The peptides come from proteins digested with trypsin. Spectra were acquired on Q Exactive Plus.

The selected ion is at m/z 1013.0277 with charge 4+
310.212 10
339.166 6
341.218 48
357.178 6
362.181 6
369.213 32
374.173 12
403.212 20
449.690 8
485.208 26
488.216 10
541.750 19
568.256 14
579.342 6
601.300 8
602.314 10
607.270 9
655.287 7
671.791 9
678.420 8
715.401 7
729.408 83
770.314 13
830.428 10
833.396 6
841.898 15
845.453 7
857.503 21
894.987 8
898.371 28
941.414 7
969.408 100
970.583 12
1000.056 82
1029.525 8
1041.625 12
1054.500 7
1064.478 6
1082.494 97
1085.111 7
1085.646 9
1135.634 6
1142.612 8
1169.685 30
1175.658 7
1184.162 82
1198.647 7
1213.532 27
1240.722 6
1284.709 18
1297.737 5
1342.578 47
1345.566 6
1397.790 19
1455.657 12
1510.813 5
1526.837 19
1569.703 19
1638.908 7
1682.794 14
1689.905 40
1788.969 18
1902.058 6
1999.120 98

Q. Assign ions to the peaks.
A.
* 403.212 = y3
* 729.408 = y6
* 857.503 = y7
* 970.583 = y8
* 1041.625 = y9
* 1169.685 = y10
* 1284.709 = y11
* 1397.790 = y12
* 1526.837 = y13
* 1689.905 = y14
* 845.453 = y14²⁺
* 1788.969 = y15
* 894.987 = y15²⁺
* 1902.058 = y16
* 1999.120 = y17
* 1000.056 = y17²⁺
* 1085.111 = y19²⁺
* 1135.634 = y20²⁺
* 1184.162 = y21²⁺
* 568.256 = b5
* 655.287 = b6
* 770.314 = b7
* 898.371 = b8
* 449.690 = b8²⁺
* 969.408 = b9
* 485.208 = b9²⁺
* 1082.494 = b10
* 541.750 = b10²⁺
* 1213.532 = b11
* 607.270 = b11²⁺
* 1342.578 = b12
* 671.791 = b12²⁺
* 1455.657 = b13
* 1569.703 = b14
* 1682.794 = b15
* 841.898 = b15²⁺
* 362.181 = b3-H2O
* 1064.478 = b10-H2O
* 941.414 = a9
* 1054.500 = a10
* 310.212 = internal PIV
* 339.166 = internal ELN-H2O
* 341.218 = internal LNL
* 357.178 = internal ELN
* 369.213 = internal LPTG
* 374.173 = internal IME
* 488.216 = internal MELN
* 602.314 = internal PIVYE
* 715.401 = internal PIVYEL

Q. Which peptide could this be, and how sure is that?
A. HLEGMSDQAIMELNLPTGIPIVYELDQALKPTKPMR
Reliability: 99%

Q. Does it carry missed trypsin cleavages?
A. None present.

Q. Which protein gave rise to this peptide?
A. Phosphoglycerate mutase (JEQ12_008136, A0A835ZX50), residues 196 to 231.

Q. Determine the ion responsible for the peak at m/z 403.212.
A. For m/z 403.212, the assignment is y3: the last 3 residues (PMR), charge 1+.

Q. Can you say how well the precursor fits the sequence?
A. Calculated m/z 1013.0282 implies an error of -0.5 ppm.